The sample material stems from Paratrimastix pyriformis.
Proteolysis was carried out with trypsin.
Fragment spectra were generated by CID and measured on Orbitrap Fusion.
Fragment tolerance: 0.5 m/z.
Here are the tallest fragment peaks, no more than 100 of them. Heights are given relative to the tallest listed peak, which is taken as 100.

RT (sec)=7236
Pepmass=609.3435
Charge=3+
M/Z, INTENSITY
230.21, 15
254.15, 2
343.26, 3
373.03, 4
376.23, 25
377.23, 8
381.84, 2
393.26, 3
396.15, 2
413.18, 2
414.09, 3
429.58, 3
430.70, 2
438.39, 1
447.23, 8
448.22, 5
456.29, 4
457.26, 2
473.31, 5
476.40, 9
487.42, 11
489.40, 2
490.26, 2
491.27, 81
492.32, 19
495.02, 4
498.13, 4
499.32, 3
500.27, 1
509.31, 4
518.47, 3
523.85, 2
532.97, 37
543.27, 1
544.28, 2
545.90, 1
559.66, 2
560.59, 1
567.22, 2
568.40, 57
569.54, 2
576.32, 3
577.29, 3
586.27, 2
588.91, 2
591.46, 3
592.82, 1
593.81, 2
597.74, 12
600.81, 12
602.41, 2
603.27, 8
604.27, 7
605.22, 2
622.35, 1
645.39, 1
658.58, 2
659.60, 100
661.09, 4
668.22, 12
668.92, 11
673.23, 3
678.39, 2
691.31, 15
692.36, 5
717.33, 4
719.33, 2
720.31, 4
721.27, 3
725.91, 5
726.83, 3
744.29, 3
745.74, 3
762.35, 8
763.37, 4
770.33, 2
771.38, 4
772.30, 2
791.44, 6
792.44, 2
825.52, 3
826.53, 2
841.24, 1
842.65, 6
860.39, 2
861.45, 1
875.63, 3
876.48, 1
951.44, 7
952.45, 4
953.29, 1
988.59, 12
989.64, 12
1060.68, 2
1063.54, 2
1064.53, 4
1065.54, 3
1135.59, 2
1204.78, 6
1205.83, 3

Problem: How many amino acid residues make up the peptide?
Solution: 12 residues.

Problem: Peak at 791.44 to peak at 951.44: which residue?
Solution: With a residue mass of 160.03, cysteine (C) with carbamidomethylation matches the gap of 160.00.

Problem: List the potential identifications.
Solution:
  (tmt)-VYEGLC(cam)LASLDK(tmt) - very strong, 99%

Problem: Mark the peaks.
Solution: y1 = 376.23; y1 isotope = 377.23; b6++ = 476.40; y2 = 491.27; b7++ = 532.97; b8++ = 568.40; b10-H2O++ = 659.60; b10++ or y10++ = 668.22; b4 = 678.39; y4 = 691.31; y4 isotope = 692.36; b11++ = 725.91; y5 = 762.35; y5 isotope = 763.37; b5 = 791.44; b5 isotope = 792.44; y6 = 875.63; y6 isotope = 876.48; b6 = 951.44; b6 isotope = 952.45; b7 = 1064.53; b7 isotope = 1065.54; b8 = 1135.59

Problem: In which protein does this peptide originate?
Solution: Dynein-1-alpha heavy chain (PAPYR_6141, A0ABQ8UIC2), residues 2820 to 2831.

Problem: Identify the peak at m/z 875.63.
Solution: The signal at m/z 875.63 corresponds to y6, namely the last 6 residues (LASLDK), charge 1+.

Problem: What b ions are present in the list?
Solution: b4, b5, b6, b7, b8 and b11.

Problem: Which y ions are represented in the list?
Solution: y1, y2, y4, y5 and y6.